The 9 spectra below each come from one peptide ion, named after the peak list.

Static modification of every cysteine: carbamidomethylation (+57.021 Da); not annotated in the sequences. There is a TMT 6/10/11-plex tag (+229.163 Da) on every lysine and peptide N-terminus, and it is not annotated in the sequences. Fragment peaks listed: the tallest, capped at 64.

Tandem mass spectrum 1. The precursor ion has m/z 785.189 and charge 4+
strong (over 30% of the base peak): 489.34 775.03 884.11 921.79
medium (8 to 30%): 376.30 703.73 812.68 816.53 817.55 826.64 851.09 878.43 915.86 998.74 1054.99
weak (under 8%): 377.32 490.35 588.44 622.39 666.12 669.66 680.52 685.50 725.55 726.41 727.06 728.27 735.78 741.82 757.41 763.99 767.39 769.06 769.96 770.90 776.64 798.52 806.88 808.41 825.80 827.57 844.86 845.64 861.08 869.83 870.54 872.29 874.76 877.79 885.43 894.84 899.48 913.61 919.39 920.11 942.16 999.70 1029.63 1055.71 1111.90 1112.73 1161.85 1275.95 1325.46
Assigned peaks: 921.79 -> y24-H2O+++ or b25+++ | 489.34 -> y2 | 376.30 -> y1 | 826.64 -> b14++ | 998.74 -> b18++ | 816.53 -> y5 | 1054.99 -> b19++ | 726.41 -> b12++ | 490.35 -> y2 isotope | 769.96 -> b13++ | 588.44 -> y3 | 1161.85 -> b21++ | 942.16 -> b17++ | 913.61 -> b16++ | 1325.46 -> b24++ | 377.32 -> y1 isotope | 1029.63 -> y7
Candidate: GASIAHCPNSNLSLSSGLLNVLDVLK
Chance of being right: 0.99

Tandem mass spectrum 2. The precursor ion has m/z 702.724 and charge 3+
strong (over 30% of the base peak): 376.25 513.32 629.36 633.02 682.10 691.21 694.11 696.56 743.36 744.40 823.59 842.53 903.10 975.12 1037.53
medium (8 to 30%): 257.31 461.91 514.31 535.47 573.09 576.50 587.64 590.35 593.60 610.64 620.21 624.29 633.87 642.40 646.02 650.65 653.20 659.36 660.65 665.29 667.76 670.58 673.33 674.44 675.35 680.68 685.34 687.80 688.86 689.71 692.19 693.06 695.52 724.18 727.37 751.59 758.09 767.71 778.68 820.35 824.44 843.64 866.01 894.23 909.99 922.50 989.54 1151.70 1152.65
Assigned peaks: 633.02 -> b9++ | 743.36 -> y4 | 513.32 -> y2 | 376.25 -> y1 | 823.59 -> b5 | 842.53 -> y5 | 744.40 -> y4 isotope | 1037.53 -> b7 | 674.44 -> b4-H2O | 673.33 -> b10-H2O++ | 535.47 -> y7++ | 642.40 -> y3 | 866.01 -> b13++ | 1151.70 -> b8 | 576.50 -> b8++ | 843.64 -> y5 isotope | 257.31 -> y2++ | 514.31 -> y2 isotope | 675.35 -> b4-H2O isotope | 922.50 -> b6
Candidate: TFLTMVDNLVTEHK
Chance of being right: 0.99

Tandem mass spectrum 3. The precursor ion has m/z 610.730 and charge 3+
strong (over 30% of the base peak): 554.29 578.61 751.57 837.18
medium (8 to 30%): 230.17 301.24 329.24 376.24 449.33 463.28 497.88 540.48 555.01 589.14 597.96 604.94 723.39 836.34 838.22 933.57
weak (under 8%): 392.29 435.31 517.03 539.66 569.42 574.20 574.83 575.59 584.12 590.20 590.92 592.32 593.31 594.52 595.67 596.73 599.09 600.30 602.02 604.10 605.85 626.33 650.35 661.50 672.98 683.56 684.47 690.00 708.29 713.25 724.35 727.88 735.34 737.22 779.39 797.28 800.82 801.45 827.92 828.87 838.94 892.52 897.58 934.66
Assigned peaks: 751.57 -> y9++ | 554.29 -> b6++ | 723.39 -> y4 | 449.33 -> b4++ | 329.24 -> b1 | 604.94 -> p-H2O+++ | 933.57 -> y6 | 463.28 -> y2 | 497.88 -> b5++ | 376.24 -> y1 | 301.24 -> a1 | 684.47 -> b8++ | 724.35 -> y4 isotope | 592.32 -> y3-H2O | 934.66 -> y6 isotope | 897.58 -> b4
Candidate: VPKNPIIFSK
Chance of being right: 0.99

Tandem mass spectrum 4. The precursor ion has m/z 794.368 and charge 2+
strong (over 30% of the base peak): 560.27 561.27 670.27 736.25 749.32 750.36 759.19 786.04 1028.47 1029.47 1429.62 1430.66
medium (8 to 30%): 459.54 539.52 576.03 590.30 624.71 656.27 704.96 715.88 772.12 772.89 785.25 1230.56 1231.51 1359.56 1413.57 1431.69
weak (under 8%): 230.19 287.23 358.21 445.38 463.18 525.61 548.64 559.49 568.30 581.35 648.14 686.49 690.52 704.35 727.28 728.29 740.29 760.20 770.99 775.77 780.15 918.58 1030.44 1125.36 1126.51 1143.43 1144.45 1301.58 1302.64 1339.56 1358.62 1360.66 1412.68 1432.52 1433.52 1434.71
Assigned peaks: 560.27 -> b4 | 1028.47 -> y6 | 670.27 -> b8++ | 539.52 -> b6++ | 590.30 -> b7++ | 1230.56 -> y8 | 785.25 -> p-H2O++ | 459.54 -> b5++ | 445.38 -> b3 | 358.21 -> b2 | 1126.51 -> y7-NH3 | 1143.43 -> y7 | 1301.58 -> y9 | 287.23 -> b1 | 1125.36 -> y7-H2O
Candidate: GASDKCTCCA
Chance of being right: 0.99

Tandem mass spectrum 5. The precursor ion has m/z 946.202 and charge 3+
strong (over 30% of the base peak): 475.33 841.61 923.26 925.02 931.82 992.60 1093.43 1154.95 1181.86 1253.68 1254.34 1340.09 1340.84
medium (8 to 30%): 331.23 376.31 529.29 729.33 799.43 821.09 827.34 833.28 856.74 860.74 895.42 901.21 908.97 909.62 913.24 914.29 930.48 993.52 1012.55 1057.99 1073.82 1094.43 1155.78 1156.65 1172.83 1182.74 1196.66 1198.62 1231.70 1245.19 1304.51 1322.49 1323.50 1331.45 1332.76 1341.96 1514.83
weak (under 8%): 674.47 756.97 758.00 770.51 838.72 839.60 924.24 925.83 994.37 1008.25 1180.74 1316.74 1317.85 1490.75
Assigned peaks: 1181.86 -> b18++ | 923.26 -> b13++ | 992.60 -> y7 | 1154.95 -> y17++ | 841.61 -> b12++ | 1253.68 -> y19++ | 475.33 -> y2 | 993.52 -> y7 isotope | 913.24 -> y12++ | 331.23 -> b1 | 821.09 -> y10++ | 376.31 -> y1 | 856.74 -> y11++ | 1073.82 -> b16++ | 895.42 -> y6 | 1172.83 -> b18-H2O++ | 529.29 -> b3 | 1012.55 -> b8 | 1196.66 -> b10 | 674.47 -> y4-NH3 | 770.51 -> b6 | 838.72 -> y5 | 756.97 -> y9++
Candidate: TPTPGSLELAQKYPGFTDVK
Chance of being right: 0.99

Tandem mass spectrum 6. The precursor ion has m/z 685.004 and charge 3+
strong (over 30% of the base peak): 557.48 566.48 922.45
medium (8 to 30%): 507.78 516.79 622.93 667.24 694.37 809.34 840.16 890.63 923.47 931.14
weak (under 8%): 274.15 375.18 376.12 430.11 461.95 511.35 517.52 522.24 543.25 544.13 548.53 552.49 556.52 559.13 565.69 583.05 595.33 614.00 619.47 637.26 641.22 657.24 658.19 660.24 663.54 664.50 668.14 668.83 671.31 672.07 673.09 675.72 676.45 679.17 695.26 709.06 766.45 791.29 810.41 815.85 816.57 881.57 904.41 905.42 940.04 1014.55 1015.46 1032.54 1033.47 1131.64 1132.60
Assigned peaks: 557.48 -> b8-H2O++ | 922.45 -> y8 | 566.48 -> b8++ | 622.93 -> b9++ | 809.34 -> y7 | 923.47 -> y8 isotope | 516.79 -> b7++ | 694.37 -> y6 | 931.14 -> b15-H2O++ | 890.63 -> b14++ | 840.16 -> b13++ | 810.41 -> y7 isotope | 904.41 -> y8-H2O | 375.18 -> y3 | 1131.64 -> b8 | 522.24 -> y4 | 766.45 -> b12++ | 637.26 -> y5 | 695.26 -> y6 isotope | 1132.60 -> b8 isotope | 274.15 -> y2 | 940.04 -> b15++ | 905.42 -> y8-H2O isotope | 376.12 -> y3 isotope
Candidate: SQNEQDTVLDGDFTVR
Chance of being right: 0.99

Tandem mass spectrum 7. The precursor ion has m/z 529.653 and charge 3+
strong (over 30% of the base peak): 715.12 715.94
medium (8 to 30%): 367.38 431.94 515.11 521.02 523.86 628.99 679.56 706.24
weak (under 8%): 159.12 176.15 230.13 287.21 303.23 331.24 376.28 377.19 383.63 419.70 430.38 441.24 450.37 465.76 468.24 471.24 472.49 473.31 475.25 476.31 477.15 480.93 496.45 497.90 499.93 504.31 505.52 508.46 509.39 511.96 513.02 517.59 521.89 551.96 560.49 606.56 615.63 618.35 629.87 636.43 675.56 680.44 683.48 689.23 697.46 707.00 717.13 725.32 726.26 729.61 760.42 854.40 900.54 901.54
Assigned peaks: 523.86 -> p-H2O+++ | 628.99 -> y6++ | 431.94 -> y3++ | 367.38 -> y2++ | 376.28 -> y1 | 560.49 -> y5++ | 606.56 -> b6++ | 496.45 -> y4++ | 725.32 -> b4 | 854.40 -> b5 | 468.24 -> b2 | 331.24 -> b1 | 726.26 -> b4 isotope | 377.19 -> y1 isotope
Candidate: THQEEKK
Chance of being right: 0.99

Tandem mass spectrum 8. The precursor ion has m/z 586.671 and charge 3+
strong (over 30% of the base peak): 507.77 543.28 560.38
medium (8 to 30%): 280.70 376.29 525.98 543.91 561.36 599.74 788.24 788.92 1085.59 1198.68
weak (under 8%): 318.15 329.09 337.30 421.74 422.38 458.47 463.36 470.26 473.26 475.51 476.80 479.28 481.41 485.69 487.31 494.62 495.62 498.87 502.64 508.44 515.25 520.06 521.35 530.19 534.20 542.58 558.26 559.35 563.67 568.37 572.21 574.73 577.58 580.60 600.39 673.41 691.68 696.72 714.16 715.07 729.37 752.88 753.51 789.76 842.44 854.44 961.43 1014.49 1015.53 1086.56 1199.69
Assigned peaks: 560.38 -> y3 | 543.28 -> b8++ | 507.77 -> b7++ | 280.70 -> y3++ | 599.74 -> b9++ | 1085.59 -> b8 | 561.36 -> y3 isotope | 1198.68 -> b9 | 376.29 -> y1 | 463.36 -> y2 | 600.39 -> b3 | 337.30 -> y4++ | 1086.56 -> b8 isotope | 729.37 -> b4 | 1014.49 -> b7 | 1199.69 -> b9 isotope | 673.41 -> y4 | 479.28 -> b6++ | 515.25 -> y8++ | 470.26 -> b6-H2O++ | 1015.53 -> b7 isotope
Candidate: LQEEIDGALPSK
Chance of being right: 0.99

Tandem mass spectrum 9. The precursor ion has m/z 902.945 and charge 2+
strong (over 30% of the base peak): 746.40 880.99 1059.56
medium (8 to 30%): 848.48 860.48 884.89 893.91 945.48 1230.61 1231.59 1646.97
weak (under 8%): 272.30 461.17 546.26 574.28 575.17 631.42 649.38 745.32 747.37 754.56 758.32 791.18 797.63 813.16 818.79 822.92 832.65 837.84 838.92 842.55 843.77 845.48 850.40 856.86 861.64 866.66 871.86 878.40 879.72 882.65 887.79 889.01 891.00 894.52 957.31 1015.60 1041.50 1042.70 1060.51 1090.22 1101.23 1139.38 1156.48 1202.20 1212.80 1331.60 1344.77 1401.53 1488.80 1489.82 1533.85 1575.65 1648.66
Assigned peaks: 1059.56 -> y10 | 746.40 -> b6 | 860.48 -> b7 | 1231.59 -> y12 | 893.91 -> p-H2O++ | 945.48 -> y9 | 848.48 -> y8 | 1230.61 -> b11 | 1488.80 -> y15 | 575.17 -> y5 | 461.17 -> b3 | 574.28 -> b4 | 1533.85 -> b14 | 1041.50 -> y10-H2O | 1331.60 -> b12 | 1344.77 -> y13 | 861.64 -> b7 isotope | 546.26 -> a4 | 1156.48 -> y11-H2O | 842.55 -> b7-H2O | 1060.51 -> y10 isotope | 631.42 -> b5 | 747.37 -> b6 isotope | 1489.82 -> y15 isotope | 272.30 -> y2
Candidate: SSGIGDNPGSETTTPR
Chance of being right: 0.99

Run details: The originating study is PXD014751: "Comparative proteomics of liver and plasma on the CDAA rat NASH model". The sample was sourced from Rattus norvegicus. Experimental condition: strain: Han Wistar (RjHan:WI); time: 12 weeks on diet; diet: CDAA and CSAA animals mixed in one TMT plex. The digest was prepared with trypsin. Precursors were fragmented using CID; instrument: Orbitrap Fusion Lumos. Fragment masses are of low resolution, good to about 0.5 m/z.